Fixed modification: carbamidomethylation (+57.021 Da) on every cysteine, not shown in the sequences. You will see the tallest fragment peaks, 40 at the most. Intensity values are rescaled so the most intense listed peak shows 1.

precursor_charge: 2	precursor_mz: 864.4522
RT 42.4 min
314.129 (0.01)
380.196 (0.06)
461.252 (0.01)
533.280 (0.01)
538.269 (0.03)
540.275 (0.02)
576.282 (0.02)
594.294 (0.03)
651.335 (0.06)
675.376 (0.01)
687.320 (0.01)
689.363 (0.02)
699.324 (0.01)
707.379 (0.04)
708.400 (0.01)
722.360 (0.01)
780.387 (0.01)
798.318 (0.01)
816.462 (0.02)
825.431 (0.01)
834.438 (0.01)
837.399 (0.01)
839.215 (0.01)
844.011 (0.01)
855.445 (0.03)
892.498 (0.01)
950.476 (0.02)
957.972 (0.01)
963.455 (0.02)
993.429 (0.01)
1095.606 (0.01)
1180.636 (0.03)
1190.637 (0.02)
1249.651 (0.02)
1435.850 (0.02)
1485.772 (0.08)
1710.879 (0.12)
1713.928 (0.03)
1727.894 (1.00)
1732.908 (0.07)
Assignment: ELHVDLALDAINYNK
Confidence: 99%
Formula: C77H122N20O25
Calculated mass: 1726.8890 Da
Measured neutral mass: 1726.890 Da
Residues whose order the peaks leave open: E1-L2, D9-A10, N12-K15
Fragment matches:
- b3, 380.196
- b4-H2O, 461.252
- y4, 538.269
- b5-H2O, 576.282
- b5, 594.294
- y5, 651.335
- b6-H2O, 689.363
- b6, 707.379
- y7, 837.399
- precursor-H2O²⁺, 855.445
- y8, 950.476
- b11, 1190.637
- y11, 1249.651
- y13, 1485.772
- precursor, 1727.894

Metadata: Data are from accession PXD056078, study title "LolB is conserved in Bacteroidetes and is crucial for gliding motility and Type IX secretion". Material from Flavobacterium johnsoniae was analysed. Enzymatic digestion was performed using trypsin. The data come from timsTOF Pro.